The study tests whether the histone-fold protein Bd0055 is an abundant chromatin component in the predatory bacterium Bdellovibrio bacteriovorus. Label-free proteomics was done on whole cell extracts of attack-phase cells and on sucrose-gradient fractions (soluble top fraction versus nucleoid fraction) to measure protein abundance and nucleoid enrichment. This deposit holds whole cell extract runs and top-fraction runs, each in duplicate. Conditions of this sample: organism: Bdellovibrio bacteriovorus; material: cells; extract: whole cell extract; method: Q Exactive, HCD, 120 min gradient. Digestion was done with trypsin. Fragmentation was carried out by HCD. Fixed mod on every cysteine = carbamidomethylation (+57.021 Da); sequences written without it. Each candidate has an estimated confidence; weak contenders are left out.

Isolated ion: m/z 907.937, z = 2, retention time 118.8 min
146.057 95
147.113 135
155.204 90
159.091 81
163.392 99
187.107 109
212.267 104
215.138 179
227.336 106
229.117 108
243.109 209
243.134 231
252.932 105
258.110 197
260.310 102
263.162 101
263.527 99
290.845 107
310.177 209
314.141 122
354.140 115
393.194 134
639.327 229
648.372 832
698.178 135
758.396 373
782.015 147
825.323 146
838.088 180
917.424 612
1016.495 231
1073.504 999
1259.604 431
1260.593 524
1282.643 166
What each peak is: y_1 (147.11), y_2 (310.18), y_5 (639.33), y_7 (917.42), y_8 (1016.50), y_9 (1073.50), y_10 (1259.60), b_2 (243.13), a_2 (215.14), int(DL) (229.12), int(QN) (243.11), int(EQ) (258.11), immonium W (159.09)
Interpretation: LEQNAWGVYDTDLYK
Est. probability: 99%
Mods: none
Formula: C83H119N19O27
Calculated mass: 1813.8523 Da
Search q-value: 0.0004
From protein: Phosphoglycerol transferase (B9G79_10545, A0A1Z3N948)
Organism: Bdellovibrio bacteriovorus
Residues the ladder does not order: L1-E2, Q3-A5, Y9-D10, T11-L13